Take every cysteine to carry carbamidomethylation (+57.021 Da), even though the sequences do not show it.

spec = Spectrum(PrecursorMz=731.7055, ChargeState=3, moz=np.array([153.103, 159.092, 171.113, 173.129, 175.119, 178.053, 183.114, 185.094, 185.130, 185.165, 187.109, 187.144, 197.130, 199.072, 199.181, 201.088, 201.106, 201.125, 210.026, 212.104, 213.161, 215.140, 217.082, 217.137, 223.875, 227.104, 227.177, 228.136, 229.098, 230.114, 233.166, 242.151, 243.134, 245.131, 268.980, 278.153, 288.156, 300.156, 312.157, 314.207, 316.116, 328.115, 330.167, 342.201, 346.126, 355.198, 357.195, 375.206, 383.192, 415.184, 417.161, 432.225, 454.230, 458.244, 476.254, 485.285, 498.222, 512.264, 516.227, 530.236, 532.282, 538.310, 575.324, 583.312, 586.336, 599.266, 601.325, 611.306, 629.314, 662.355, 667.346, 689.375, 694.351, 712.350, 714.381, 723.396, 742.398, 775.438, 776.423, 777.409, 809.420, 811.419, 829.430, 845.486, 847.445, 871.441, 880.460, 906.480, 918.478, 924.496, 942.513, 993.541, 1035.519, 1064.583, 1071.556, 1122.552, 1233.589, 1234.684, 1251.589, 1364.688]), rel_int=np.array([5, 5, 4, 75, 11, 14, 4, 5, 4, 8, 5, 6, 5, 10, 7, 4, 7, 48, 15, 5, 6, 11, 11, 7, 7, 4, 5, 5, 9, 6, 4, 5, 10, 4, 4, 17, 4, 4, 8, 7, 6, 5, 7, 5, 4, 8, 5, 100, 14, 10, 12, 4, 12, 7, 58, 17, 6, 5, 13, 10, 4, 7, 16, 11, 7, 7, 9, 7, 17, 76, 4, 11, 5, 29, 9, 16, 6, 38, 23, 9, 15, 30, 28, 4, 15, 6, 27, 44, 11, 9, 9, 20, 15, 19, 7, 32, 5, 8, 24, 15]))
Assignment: TVLTDAEVIESEMISVTPMK, very strong
Elemental formula: C94H161N21O34S2
Error: -0.4 ppm
Bonds covered: 14 of 19
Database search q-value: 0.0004
Measured neutral mass: 2192.095 Da
Order not fixed by the main ion series: T1-V2, T4-A6, E7-V8, M19-K20
Explained peaks: a2 (173.129); b2-H2O (183.114); int(VL-CO) (185.165); int(SV) (187.109); int(LT-CO) (187.144); int(LT-H2O) (197.130); int(TD-H2O) (199.072); int(AE) (201.088); b2 (201.125); int(VL) (213.161); int(LT) (215.140); int(TD) (217.082); int(MI-CO) (217.137); y4-NH3^2 (230.114); int(IE) (243.134); int(MI) (245.131); y2 (278.153); int(SVT) (288.156); int(AEV) (300.156); int(LTD-H2O) (312.157); b3 (314.207); int(DAE) (316.116); int(ESE-H2O) (328.115); int(LTD) (330.167); int(EVI) (342.201); int(ESE) (346.126); y3-H2O (357.195); y3 (375.206); int(DAEV) (415.184); int(TDAE) (417.161); y4-H2O (458.244); y4 (476.254); y5 (575.324); b6-H2O (583.312); b6 (601.325); y6 (662.355); b7-H2O (712.350); y7 (775.438); b8-H2O (811.419); b8 (829.430); y8 (906.480); b9-H2O (924.496); b9 (942.513); y9 (1035.519); b10 (1071.556); y10 (1122.552); y11-H2O (1233.589); y11 (1251.589); y12 (1364.688)

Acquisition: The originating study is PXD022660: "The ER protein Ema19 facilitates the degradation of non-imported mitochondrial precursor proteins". Species in the dataset: Chlamydomonas reinhardtii and Saccharomyces cerevisiae. Experimental condition: material: cell lysate; medium: full medium with 2% glucose; extract: GFP-Trap co-immunoprecipitation, on-bead tryptic digest. The proteins were cleaved with trypsin. Instrument for these spectra: Q Exactive HF. Note that fragments of known charge are reported as if singly charged.